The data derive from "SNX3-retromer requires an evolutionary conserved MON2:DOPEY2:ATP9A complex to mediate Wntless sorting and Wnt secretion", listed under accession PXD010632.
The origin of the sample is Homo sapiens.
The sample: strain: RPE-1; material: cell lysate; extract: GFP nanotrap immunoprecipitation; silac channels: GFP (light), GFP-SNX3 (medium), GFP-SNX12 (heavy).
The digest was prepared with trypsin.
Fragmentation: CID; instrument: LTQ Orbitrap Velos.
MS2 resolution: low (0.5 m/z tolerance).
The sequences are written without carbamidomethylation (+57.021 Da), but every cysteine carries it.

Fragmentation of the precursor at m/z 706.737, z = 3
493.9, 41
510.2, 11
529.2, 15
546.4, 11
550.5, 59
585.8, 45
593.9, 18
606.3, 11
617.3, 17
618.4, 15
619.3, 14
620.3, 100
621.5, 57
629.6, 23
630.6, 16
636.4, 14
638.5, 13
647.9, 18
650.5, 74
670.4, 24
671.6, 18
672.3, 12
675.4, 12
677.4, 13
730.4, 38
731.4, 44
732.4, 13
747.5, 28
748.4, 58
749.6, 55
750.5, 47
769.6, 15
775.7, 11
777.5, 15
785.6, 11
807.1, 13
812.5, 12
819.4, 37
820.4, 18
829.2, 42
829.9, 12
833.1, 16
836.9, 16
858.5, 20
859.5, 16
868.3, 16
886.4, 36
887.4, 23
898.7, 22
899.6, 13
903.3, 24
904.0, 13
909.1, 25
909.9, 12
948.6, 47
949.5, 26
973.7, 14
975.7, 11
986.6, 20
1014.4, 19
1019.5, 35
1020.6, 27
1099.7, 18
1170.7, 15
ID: R(+6)ALQAAIQQLAEAQPEATAK(+4)
Chance of being right: 0.99
PTMs: a heavy SILAC label on R1 and a SILAC label on K20; Elemental formula: C84[13C]6H150[2H]4N28O30; Calculated monoisotopic mass: 2117.1838 Da; Backbone bonds with an ion: 12 of 19; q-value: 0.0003; Species: Homo sapiens; Precursor neutral mass: 2117.189 Da
Marked peaks: b9 2+ at 493.9 | y10 2+ at 510.2 | b5 at 546.4 | b10 2+ at 550.5 | b11 2+ at 585.8 | b6 at 617.3 | y6 at 620.3 | b12 2+ at 650.5 | b7 at 730.4 | y7-NH3 at 731.4 | y7-NH3 isotope at 732.4 | y7 at 748.4 | y8 at 819.4 | y8 isotope at 820.4 | b8 at 858.5 | y17 2+ at 886.4 | b17 2+ at 898.7 | y9 at 948.6 | y9 isotope at 949.5 | b19-H2O 2+ at 975.7 | b9 at 986.6 | y10 at 1019.5 | y10 isotope at 1020.6 | b10 at 1099.7 | b11 at 1170.7